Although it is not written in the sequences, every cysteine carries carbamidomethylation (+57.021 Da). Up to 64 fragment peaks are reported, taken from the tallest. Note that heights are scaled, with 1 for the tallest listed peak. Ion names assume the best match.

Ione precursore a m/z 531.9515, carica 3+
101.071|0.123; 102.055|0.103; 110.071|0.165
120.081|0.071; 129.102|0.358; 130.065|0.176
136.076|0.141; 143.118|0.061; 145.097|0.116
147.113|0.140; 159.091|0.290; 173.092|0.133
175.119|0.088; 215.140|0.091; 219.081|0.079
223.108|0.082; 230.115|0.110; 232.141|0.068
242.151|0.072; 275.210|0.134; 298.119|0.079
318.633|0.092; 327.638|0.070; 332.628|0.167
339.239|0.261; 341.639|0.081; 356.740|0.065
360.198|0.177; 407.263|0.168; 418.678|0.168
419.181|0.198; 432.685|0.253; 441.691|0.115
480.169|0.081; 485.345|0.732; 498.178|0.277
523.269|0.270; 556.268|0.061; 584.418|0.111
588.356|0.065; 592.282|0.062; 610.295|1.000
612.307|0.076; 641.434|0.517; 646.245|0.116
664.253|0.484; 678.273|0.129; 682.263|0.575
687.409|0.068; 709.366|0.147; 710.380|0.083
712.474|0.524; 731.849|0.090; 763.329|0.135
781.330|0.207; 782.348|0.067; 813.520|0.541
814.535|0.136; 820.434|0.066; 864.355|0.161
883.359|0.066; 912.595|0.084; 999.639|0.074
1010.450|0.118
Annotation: y1+ = 147.113 | y2+ = 275.210 | y4+ = 485.345 | y5+ = 584.418 | y6+ = 641.434 | y7+ = 712.474 | y7++ = 356.740 | y8+ = 813.520 | y8++ = 407.263 | y9+ = 912.595 | b5+ = 498.178 | b6++ = 298.119 | b7+ = 682.263 | b7++ = 341.639 | b8+ = 781.330 | b9++ = 441.691 | b11+ = 1010.450 | y1-H2O+ = 129.102 | b5-H2O+ = 480.169 | b7-H2O+ = 664.253 | b7-H2O++ = 332.628 | b8-H2O+ = 763.329 | b9-H2O++ = 432.685 | TA-CO internal = 145.097 | TA internal = 173.092 | TAG internal = 230.115 | PLK internal = 339.239 | Imm-H = 110.071
First choice: (ac)-M(ox)HGGGPSVTAGVPLKK
How sure: 0.99
Also possible: none close
Mass error: -1.1 ppm
Intensity explained: 58%
Bond coverage: 10 of 15
Protein match: Monofunctional C1-tetrahydrofolate synthase, mitochondrial (MTHFD1L, Q6UB35)
Species: Homo sapiens
Precursor neutral mass: 1592.833 Da
Order not fixed by the main ion series: M1-G5, P13-L14

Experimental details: In terms of species, the sample is from Homo sapiens. Digestion of the proteins employed trypsin. Spectra were acquired by HCD fragmentation.